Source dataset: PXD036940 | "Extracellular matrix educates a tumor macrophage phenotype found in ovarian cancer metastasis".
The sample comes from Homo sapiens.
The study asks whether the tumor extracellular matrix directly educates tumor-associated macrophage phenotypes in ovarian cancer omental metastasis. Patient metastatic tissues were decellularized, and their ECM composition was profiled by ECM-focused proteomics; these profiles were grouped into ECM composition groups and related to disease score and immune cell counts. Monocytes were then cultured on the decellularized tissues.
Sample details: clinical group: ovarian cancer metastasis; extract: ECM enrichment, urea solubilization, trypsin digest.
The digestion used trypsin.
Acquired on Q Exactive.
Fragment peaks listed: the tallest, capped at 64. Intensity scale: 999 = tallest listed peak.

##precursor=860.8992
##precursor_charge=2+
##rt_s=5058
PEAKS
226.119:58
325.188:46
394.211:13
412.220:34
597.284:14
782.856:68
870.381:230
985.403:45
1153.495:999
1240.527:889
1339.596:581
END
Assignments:
| m/z | ion |
|---|---|
| 226.119 | PQ internal |
| 325.188 | PQV internal |
| 412.220 | PQVS internal |
| 597.284 | y4 |
| 782.856 | y14²⁺ |
| 870.381 | y7 |
| 985.403 | y8 |
| 1153.495 | y10 |
| 1240.527 | y11 |
| 1339.596 | y12 |
Interpretation: [+43.0058]-LPQVSPADSGEYVC[+57.0215]R
Match confidence: 0.85
Mods: carbamylation on the N-terminus and carbamidomethylation on C14
Theoretical neutral mass: 1719.7886 Da
Precursor error: -2.8 ppm
Explained intensity: 100%
Bonds covered: 7 of 14
Precursor neutral mass: 1719.784 Da
Order taken from the database: P2-Q3, P6-A7, S9-E11, Y12-R15